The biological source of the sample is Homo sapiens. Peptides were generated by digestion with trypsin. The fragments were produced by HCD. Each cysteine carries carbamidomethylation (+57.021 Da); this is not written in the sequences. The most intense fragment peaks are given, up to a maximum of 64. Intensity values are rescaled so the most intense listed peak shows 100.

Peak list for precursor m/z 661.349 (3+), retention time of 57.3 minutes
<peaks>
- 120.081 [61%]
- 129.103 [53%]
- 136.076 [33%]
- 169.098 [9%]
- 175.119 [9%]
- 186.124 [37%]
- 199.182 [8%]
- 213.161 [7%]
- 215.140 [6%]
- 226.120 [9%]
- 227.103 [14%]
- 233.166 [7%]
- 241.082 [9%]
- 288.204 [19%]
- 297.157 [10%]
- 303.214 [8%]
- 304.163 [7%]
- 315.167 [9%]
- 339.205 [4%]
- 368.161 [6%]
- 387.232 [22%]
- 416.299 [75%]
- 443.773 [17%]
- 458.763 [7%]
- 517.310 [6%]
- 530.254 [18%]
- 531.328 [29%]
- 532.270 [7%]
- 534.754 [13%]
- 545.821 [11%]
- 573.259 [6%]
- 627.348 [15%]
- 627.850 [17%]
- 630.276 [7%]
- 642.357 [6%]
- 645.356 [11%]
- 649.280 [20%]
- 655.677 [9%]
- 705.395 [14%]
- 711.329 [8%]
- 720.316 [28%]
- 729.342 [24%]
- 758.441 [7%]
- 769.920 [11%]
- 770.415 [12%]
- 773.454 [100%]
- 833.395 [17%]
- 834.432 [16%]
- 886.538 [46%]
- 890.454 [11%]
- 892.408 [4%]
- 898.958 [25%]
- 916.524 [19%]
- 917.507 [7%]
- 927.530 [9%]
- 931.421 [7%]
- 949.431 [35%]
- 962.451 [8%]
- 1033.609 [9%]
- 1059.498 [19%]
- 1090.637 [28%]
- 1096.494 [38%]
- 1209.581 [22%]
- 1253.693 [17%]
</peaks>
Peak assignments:
303.21 → y2 +RK
416.30 → y3 +I
531.33 → y4 +D
773.45 → y6 +IE
387.23 → y6^2
886.54 → y7 +L
443.77 → y7^2
1033.61 → y8 +F
517.31 → y8^2
1090.64 → y9 +G
545.82 → y9^2
1253.69 → y10 +Y
627.35 → y10^2
705.40 → y12^2 +GV
769.92 → y13^2 +E
834.43 → y14^2 +E
898.96 → y15^2 +E
186.12 → b2 +GK
315.17 → b3 +E
573.26 → b5 +EE
630.28 → b6 +G
729.34 → b7 +V
892.41 → b8 +Y
949.43 → b9 +G
1096.49 → b10 +F
1209.58 → b11 +L
129.10 → y1-H2O
642.36 → y5-H2O
890.45 → y15-NH3^2
169.10 → b2-NH3
297.16 → b3-H2O
711.33 → b7-H2O
931.42 → b9-H2O
655.68 → parent-NH3^3
368.16 → YGF internal
120.08 → Imm-F
136.08 → Imm-Y
627.85 → y10^2 M+1
Peptide: GKEEEGVYGFLIEDIRK
Conf.: near certain
Molecular formula: C89H140N22O29 | Intensity explained: 74% | Protein match: G2/M phase-specific E3 ubiquitin-protein ligase (G2E3, Q7L622) | Protein's organism: Homo sapiens